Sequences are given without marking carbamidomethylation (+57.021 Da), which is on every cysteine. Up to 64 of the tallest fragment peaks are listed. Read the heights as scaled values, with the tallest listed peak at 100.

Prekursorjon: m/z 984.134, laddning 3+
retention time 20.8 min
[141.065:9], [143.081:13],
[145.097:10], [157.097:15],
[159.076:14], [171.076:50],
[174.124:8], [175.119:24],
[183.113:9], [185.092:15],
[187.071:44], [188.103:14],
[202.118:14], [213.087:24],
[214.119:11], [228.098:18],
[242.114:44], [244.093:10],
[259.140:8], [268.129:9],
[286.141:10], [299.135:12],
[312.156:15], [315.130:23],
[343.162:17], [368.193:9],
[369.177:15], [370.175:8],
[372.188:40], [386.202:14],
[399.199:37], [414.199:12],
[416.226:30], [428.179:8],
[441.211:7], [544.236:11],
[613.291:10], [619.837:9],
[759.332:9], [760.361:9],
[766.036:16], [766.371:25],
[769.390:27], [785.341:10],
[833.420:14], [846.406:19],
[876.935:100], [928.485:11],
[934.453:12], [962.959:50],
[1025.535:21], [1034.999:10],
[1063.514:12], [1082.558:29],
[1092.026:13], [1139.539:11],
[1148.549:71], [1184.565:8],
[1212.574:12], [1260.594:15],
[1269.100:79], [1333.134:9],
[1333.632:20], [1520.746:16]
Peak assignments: -
Proposed peptides: none found
Measured neutral mass: 2949.380 Da

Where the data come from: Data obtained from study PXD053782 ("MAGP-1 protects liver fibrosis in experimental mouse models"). Source organism: Mus musculus. The sample: material: liver extracellular matrix scaffold; genotype: wild type (Mfap2+/+ littermate); treatment: carbon tetrachloride (CCl4) injection; time: 8 weeks of CCl4; extract: decellularized insoluble matrix, in-solution digest. Peptides were generated by digestion with trypsin. Mass spectrometer LTQ Orbitrap Elite, fragmentation HCD.